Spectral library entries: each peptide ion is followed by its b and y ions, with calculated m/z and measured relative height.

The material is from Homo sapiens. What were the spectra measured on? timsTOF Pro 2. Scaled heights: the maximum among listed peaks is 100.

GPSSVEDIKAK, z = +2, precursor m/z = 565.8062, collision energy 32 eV
218.150 : 16 "y2"
242.114 : 18 "b3"
329.146 : 16 "b4"
346.245 : 76 "y3"
428.214 : 20 "b5"
459.329 : 30 "y4"
557.257 : 28 "b6"
574.356 : 35 "y5"
672.284 : 31 "b7"
703.398 : 100 "y6"
785.368 : 20 "b8"
802.467 : 65 "y7"
889.499 : 35 "y8"
913.463 : 24 "b9"
976.531 : 79 "y9"
984.500 : 22 "b10"

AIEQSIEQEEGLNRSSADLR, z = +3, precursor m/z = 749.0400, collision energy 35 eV
288.203 : 33 "y2"
314.171 : 17 "b3"
442.230 : 34 "b4"
459.741 : 24 "y8++"
474.267 : 23 "y4"
529.262 : 27 "b5"
544.794 : 48 "y10++"
609.315 : 20 "y11++"
642.346 : 20 "b6"
648.331 : 20 "y6"
673.837 : 33 "y12++"
737.866 : 54 "y13++"
771.388 : 30 "b7"
802.387 : 68 "y14++"
804.432 : 19 "y7"
842.910 : 28 "b15++"
858.929 : 31 "y15++"
902.445 : 89 "y16++"
966.474 : 41 "y17++"
979.458 : 17 "b18++"
1030.996 : 100 "y18++"
1036.000 : 25 "b19++"
1214.554 : 27 "b11"

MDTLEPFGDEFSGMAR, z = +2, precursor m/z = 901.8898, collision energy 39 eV
348.122 : 30 "b3"
461.206 : 26 "b4"
521.250 : 94 "y5"
590.249 : 43 "b5"
797.361 : 27 "y7"
891.392 : 46 "b8"
969.409 : 48 "y9"
1116.478 : 29 "y10"
1213.531 : 100 "y11"
1342.573 : 23 "y12"

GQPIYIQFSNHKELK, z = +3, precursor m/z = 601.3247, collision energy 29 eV
428.238 : 8 "y7++"
517.334 : 2 "y4"
559.287 : 6 "b5"
565.801 : 9 "y9++"
622.343 : 21 "y10++"
654.393 : 5 "y5"
703.875 : 37 "y11++"
760.417 : 14 "y12++"
768.436 : 6 "y6"
771.889 : 10 "b13++"
800.430 : 9 "b7"
808.943 : 100 "y13++"
855.468 : 4 "y7"
1002.537 : 7 "y8"
1034.531 : 1 "b9"
1130.595 : 3 "y9"
1148.573 : 1 "b10"
1243.679 : 6 "y10"
1406.743 : 6 "y11"

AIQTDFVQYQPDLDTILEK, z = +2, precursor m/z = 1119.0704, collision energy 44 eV
276.155 : 39 "y2"
389.239 : 40 "y3"
414.235 : 30 "b4"
529.262 : 100 "b5"
676.330 : 54 "b6"
718.398 : 27 "y6"
775.398 : 48 "b7"
831.482 : 8 "y7"
903.457 : 50 "b8"
1043.562 : 44 "y9"
1066.520 : 26 "b9"
1171.620 : 43 "y10"
1194.579 : 46 "b10"
1334.684 : 28 "y11"
1462.742 : 34 "y12"
1561.811 : 8 "y13"

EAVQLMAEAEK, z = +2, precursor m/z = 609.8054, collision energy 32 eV
276.155 : 16 "y2"
300.155 : 18 "b3"
347.193 : 10 "y3"
428.214 : 12 "b4"
476.235 : 19 "y4"
541.298 : 7 "b5"
547.272 : 30 "y5"
672.339 : 6 "b6"
678.313 : 100 "y6"
743.376 : 5 "b7"
791.397 : 97 "y7"
919.455 : 52 "y8"
1018.524 : 11 "y9"
1089.561 : 10 "y10"

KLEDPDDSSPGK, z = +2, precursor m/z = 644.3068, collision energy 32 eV
301.187 : 65 "y3"
388.219 : 12 "y4"
475.251 : 26 "y5"
486.256 : 100 "b4"
583.309 : 42 "b5"
590.278 : 31 "y6"
698.336 : 27 "b6"
802.358 : 63 "y8"
813.362 : 21 "b7"
900.395 : 26 "b8"
917.385 : 57 "y9"
987.427 : 52 "b9"
1046.427 : 52 "y10"
1141.501 : 36 "b11"
1159.511 : 27 "y11"

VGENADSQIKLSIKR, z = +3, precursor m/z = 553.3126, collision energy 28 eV
286.140 : 17 "b3"
400.183 : 4 "b4"
429.300 : 19 "y7++"
471.220 : 20 "b5"
503.330 : 27 "y4"
536.846 : 37 "y9++"
578.304 : 19 "b11++"
586.247 : 19 "b6"
594.359 : 68 "y10++"
616.414 : 49 "y5"
629.878 : 58 "y11++"
686.899 : 55 "y12++"
742.409 : 41 "b14++"
744.509 : 36 "y6"
751.420 : 54 "y13++"
779.931 : 100 "y14++"
801.337 : 16 "b8"
857.593 : 28 "y7"
985.652 : 13 "y8"
1072.684 : 4 "y9"
1187.711 : 28 "y10"
1258.748 : 13 "y11"

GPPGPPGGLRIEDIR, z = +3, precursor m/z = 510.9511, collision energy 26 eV
288.203 : 25 "y2"
403.230 : 14 "y3"
406.208 : 7 "b5"
500.290 : 24 "b11++"
503.261 : 17 "b6"
611.849 : 33 "y11++"
622.325 : 15 "b13++"
640.359 : 22 "y12++"
645.357 : 5 "y5"
688.886 : 100 "y13++"
737.412 : 3 "y14++"
801.458 : 5 "y6"
1125.637 : 6 "y10"

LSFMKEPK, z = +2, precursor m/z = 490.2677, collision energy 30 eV
244.166 : 43 "y2"
348.192 : 18 "b3"
373.208 : 27 "y3"
501.303 : 100 "y4"
607.327 : 19 "b5"
632.344 : 56 "y5"
736.370 : 40 "b6"
779.412 : 63 "y6"
833.423 : 20 "b7"
866.444 : 85 "y7"

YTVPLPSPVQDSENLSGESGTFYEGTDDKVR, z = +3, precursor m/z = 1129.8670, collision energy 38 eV
265.118 : 100 "b2"
364.187 : 87 "b3"
574.324 : 99 "b5"
919.448 : 46 "y8"
1082.588 : 51 "b10"
1197.615 : 62 "b11"
1315.596 : 15 "y24++"
1407.639 : 75 "y26++"
1512.707 : 50 "y28++"